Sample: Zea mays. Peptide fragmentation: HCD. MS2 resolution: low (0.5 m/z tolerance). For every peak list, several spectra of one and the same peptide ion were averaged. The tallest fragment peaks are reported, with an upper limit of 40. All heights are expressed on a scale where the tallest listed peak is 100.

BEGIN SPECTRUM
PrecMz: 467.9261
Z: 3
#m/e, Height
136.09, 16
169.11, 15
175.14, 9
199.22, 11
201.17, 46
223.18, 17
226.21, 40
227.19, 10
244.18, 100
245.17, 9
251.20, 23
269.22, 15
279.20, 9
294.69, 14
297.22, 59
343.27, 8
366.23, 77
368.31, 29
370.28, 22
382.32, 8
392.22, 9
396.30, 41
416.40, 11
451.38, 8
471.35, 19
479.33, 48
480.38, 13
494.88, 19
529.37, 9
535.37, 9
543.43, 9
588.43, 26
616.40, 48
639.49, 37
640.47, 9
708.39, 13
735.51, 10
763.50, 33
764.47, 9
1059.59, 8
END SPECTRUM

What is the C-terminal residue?
Residue: lysine (K).

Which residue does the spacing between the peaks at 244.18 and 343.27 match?
It works out to 99.09, which fits valine (V) (residue mass 99.07).

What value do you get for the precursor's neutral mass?
It comes to 1400.756 Da, via (m/z − 1.00728) × 3.

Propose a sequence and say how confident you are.
* DIHIHFPAGAVPK (0.99)

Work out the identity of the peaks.
y(2): 244.18
y(3): 343.27
y(5): 471.35
y(7): 639.49
y(11) 3+: 392.22
b(3): 366.23
b(4): 479.33
b(5): 616.40
b(6): 763.50
b(6) 2+: 382.32
b(9) 2+: 494.88
b(10): 1059.59
y(2)-H2O: 226.21
y(4)-H2O: 396.30
a(2): 201.17
a(4): 451.38
a(5): 588.43
b(4) iso1: 480.38
y(7) iso1: 640.47
b(6) iso1: 764.47

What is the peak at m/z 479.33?
m/z 479.33 is identified as b(4), representing the first 4 residues (DIHI), charge 1+.